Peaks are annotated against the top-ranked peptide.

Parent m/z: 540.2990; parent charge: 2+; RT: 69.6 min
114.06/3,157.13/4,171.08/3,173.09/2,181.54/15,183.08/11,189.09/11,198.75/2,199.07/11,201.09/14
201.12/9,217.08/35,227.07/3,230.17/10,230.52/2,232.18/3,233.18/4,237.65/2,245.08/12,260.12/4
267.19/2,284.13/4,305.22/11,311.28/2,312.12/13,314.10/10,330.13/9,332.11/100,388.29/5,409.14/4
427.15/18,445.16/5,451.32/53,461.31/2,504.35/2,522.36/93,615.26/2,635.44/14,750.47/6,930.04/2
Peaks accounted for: {"y1 +K(+304.21)": 451.32, "y2 +A": 522.36, "y3 +I": 635.44, "y4 +D": 750.47, "b1 +(+42.01)-A": 114.06, "b2 +S": 201.09, "b3 +E": 330.13, "b4 +D": 445.16, "y2-H2O": 504.35, "b2-H2O": 183.08, "b3-H2O": 312.12, "b4-H2O": 427.15, "a2": 173.09, "int. SE-CO": 189.09, "int. SE-H2O": 199.07, "int. SE": 217.08, "int. ED-H2O": 227.07, "int. ED": 245.08, "int. SED-H2O": 314.10, "int. SED": 332.11, "tag ion": 305.22}
Best hit: (+42.01)-ASEDIAK(+304.21), firm
PTMs: acetylation on the N-terminus and a TMTpro tag on K7; Monoisotopic mass: 1078.5831 Da; Error: +0.3 ppm; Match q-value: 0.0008; Organism: Mus musculus

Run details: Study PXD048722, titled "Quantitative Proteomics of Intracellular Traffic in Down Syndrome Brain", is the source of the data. The sample was obtained from Mus musculus. The protease used was trypsin. The instrument was Orbitrap Fusion.